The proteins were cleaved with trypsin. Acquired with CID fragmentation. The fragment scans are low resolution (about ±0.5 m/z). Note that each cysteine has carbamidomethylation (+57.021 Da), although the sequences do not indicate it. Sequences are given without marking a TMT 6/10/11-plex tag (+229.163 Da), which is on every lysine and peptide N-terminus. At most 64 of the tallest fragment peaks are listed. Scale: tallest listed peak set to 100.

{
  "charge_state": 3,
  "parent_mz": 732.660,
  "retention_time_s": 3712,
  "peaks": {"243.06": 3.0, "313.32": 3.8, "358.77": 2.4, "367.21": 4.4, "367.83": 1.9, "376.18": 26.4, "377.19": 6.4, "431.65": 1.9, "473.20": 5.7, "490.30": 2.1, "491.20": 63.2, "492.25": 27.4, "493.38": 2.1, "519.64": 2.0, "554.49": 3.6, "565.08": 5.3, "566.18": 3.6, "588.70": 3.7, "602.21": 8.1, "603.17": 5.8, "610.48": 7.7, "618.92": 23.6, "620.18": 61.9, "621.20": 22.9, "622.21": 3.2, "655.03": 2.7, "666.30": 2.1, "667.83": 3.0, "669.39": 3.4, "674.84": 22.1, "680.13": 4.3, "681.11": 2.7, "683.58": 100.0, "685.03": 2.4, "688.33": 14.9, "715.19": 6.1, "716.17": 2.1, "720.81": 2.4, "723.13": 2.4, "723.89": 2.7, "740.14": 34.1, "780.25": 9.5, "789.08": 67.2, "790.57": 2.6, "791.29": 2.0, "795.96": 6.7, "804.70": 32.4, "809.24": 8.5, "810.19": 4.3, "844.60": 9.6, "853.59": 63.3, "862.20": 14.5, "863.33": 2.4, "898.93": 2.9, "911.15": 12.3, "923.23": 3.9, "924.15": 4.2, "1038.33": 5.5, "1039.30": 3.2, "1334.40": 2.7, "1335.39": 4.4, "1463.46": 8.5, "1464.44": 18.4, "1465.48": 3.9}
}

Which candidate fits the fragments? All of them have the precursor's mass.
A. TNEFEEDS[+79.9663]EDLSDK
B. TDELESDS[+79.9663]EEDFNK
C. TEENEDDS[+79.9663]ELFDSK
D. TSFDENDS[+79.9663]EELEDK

D, TSFDENDS[+79.9663]EELEDK.

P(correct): 0.99
Matched peaks:
m/z 376.18: y1
m/z 491.20: y2
m/z 620.18: y3
m/z 367.21: y4++
m/z 565.08: b3
m/z 680.13: b4
m/z 809.24: b5
m/z 923.23: b6
m/z 1038.33: b7
m/z 1334.40: b9
m/z 667.83: b9++
m/z 1463.46: b10
m/z 789.08: b11++
m/z 853.59: b12++
m/z 911.15: b13++
m/z 473.20: y2-H2O
m/z 602.21: y3-H2O
m/z 791.29: b5-H2O
m/z 618.92: b9-H3PO4++
m/z 683.58: b10-H3PO4++
m/z 723.13: b10-H2O++
m/z 740.14: b11-H3PO4++
m/z 804.70: b12-H3PO4++
m/z 780.25: b11-H2O++ or b11-NH3++
m/z 862.20: b13-H3PO4++ or y5
m/z 377.19: y1 isotope
m/z 492.25: y2 isotope
m/z 621.20: y3 isotope
m/z 810.19: b5 isotope
m/z 1039.30: b7 isotope